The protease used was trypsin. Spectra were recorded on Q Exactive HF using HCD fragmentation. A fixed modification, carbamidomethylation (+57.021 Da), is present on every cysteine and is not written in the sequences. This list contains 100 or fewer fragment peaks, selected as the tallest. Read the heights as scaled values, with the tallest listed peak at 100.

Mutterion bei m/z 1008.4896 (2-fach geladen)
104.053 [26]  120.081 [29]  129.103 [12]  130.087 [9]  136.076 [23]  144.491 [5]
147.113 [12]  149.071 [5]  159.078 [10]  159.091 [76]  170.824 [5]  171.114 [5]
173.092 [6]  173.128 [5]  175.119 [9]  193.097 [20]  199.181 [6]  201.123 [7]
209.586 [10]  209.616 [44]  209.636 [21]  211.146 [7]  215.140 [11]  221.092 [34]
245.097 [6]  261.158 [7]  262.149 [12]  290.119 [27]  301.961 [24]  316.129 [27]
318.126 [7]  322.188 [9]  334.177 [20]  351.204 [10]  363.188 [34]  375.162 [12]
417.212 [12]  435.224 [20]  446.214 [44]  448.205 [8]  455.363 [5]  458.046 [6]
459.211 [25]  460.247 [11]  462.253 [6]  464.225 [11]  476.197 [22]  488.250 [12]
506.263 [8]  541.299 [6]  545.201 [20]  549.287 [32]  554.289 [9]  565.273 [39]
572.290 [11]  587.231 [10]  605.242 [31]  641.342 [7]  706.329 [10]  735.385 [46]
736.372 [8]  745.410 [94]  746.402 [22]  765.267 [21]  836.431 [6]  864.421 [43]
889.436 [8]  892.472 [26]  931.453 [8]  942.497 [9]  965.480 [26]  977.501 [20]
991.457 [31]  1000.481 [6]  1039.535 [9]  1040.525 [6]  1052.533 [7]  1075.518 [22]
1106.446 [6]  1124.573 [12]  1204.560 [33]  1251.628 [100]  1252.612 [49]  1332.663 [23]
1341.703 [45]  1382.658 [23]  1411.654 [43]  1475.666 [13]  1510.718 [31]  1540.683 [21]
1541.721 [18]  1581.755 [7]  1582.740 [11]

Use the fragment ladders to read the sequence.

With a charge of 2+, the precursor at m/z 1008.4896 amounts to 2014.965 Da as a neutral molecule.

Take water plus a proton (19.018) as the start and read the y series from the C-terminus:
y1 175.119: +156.101 = R
y2 262.149: +87.030 = S
y 464.225: +202.076 = tentatively A + M, or D + S, or T + T, order unknown
y 565.273: +101.048 = T
y 735.385: +170.112 = tentatively A + V, or G + L/I, order unknown
y 864.421: +129.036 = E
y 977.501: +113.080 = L/I
y 1124.573: +147.072 = F
y 1382.658: +258.085 = perhaps E + E
y 1510.718: +128.060 = Q
y 1581.755: +71.037 = A
Mass difference, last y ion to MH+: 434.22 = an unread stretch

b-ion series, N-terminus onward, starting at 1.007 (a proton):
b2 221.092: +220.085 = tentatively G + Y, order unknown
b3 334.177: +113.085 = L/I
b4 435.224: +101.047 = T
b5 506.263: +71.039 = A

What the steps support is [220.085]LTAQ[258.085]FLE[170.112]T[202.076]SR; they leave the rest open. L = Leu or Ile.

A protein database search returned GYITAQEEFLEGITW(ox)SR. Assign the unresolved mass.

GY accounts for the 220.085 gap (calc. 220.085).
EE accounts for the 258.085 gap (calc. 258.085).
GI accounts for the 170.112 gap (calc. 170.106).
W(ox) accounts for the 202.076 gap (calc. 202.074).
Its calculated mass is 2014.964 Da, and the precursor gives 2014.965.

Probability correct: 0.90
Fragment annotation: 120.08 F immonium, 136.08 Y immonium, 159.09 W immonium, 175.12 y1, 193.10 a2, 221.09 b2, 262.15 y2, 334.18 b3, 417.21 b4-H2O, 435.22 b4, 446.21 y3-H2O, 464.23 y3, 488.25 b5-H2O, 506.26 b5, 565.27 y4, 735.39 y6, 864.42 y7, 889.44 y15-H2O^2, 977.50 y8, 1124.57 y9, 1382.66 y11, 1510.72 y12, 1581.76 y13